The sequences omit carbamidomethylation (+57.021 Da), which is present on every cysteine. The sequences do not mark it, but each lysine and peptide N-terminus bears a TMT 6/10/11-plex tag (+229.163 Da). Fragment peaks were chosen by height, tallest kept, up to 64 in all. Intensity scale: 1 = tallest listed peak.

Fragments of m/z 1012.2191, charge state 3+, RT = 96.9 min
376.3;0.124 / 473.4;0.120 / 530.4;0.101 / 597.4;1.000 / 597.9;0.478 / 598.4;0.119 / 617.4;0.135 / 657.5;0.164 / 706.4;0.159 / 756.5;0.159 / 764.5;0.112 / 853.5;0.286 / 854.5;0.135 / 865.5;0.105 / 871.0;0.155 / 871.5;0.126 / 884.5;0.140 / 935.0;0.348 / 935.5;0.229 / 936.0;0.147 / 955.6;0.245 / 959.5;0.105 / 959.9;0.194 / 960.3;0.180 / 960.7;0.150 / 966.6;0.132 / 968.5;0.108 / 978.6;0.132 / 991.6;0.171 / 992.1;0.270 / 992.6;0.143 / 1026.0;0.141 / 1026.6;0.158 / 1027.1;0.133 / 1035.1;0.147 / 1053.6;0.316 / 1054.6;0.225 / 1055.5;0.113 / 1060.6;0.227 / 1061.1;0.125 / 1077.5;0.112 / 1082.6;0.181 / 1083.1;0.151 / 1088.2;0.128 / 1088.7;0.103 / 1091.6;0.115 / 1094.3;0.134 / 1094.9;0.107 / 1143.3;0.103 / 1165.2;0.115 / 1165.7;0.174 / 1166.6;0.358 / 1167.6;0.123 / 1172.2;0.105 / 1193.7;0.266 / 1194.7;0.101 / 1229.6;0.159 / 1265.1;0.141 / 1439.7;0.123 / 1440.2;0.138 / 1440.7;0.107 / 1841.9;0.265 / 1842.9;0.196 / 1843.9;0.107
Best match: AVTGYKDPYTGEQISLFQAMK (secure)
Modifications: only the fixed ones; Error: -3.3 ppm; Backbone bonds with an ion: 9 of 20; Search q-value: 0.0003; Protein: Plectin (PLEC, A0A3Q1MRS3); Position in protein: 2938-2958; Order taken from the database: A1-D7, P8-E12, Q18-A19
Explained peaks: 376.3 y1, 473.4 a3, 597.4 b7++, 706.4 y4, 853.5 y5, 854.5 y5 13C, 871.0 b12++, 935.0 b13++, 966.6 y6, 991.6 b14++, 1026.0 b15-H2O++, 1035.1 b15++, 1053.6 y7, 1054.6 y7 13C, 1060.6 b6-H2O, 1082.6 b16-H2O++, 1091.6 b16++, 1165.2 b17++, 1166.6 y8, 1167.6 y8 13C, 1193.7 b7, 1194.7 b7 13C, 1265.1 b19++, 1841.9 y14, 1842.9 y14 13C

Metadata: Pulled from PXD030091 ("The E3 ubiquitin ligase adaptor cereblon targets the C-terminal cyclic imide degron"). Species listed for the study: Homo sapiens and Bos taurus. Recorded for this sample: material: eye lens; extract: tryptic peptides, high-pH reversed-phase fraction; fraction: 4. Enzyme used for proteolysis: trypsin. The instrument in this experiment was Orbitrap Fusion Lumos; ions were fragmented by CID. Fragments were measured at unit resolution, so match them within 0.5 m/z.